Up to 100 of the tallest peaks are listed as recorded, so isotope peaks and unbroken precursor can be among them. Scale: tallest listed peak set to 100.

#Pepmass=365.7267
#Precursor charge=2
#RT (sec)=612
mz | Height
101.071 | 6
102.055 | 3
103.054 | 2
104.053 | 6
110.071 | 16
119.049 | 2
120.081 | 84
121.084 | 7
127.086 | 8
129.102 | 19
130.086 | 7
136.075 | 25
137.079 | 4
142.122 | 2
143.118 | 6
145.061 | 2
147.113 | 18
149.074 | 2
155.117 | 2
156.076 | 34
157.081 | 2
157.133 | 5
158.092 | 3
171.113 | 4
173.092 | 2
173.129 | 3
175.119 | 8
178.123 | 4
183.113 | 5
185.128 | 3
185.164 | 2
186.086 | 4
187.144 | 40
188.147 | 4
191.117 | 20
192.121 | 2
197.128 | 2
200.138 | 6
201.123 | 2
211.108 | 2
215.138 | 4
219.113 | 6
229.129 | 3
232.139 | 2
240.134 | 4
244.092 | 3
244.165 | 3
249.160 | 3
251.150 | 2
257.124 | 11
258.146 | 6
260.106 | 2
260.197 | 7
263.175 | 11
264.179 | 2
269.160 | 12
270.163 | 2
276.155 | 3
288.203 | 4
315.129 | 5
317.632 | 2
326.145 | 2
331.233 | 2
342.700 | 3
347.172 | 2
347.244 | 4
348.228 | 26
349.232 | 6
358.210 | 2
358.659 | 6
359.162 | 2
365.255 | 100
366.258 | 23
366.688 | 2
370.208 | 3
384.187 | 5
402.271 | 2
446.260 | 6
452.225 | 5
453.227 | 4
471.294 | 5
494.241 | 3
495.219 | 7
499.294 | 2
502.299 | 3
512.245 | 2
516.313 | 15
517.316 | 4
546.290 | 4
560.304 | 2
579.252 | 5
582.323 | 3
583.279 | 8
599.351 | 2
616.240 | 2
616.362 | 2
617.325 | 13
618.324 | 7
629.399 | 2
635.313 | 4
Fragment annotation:
  147.113 y1
  260.197 y2
  331.233 y3
  402.271 y4
  516.313 y5
  629.399 y6
  215.138 b2
  129.102 y1-18
  130.086 y1-17
  197.128 b2-18
  187.144 a2
  188.147 a2 13C
  517.316 y5 13C
Plausible peptides: {"TINAAIK": 0.98}
Share of listed intensity explained: 16% | Bonds covered: 6 of 6

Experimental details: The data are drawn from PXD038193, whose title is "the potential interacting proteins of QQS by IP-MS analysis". In terms of species, the sample is from Arabidopsis thaliana. Conditions of this sample: material: anthers; time: flower stage 12-15; genotype: QQS overexpression (35S:QQS-Flag); extract: anti-FLAG immunoprecipitation. The digest was prepared with trypsin. The instrument was LTQ, and the fragmentation method was HCD.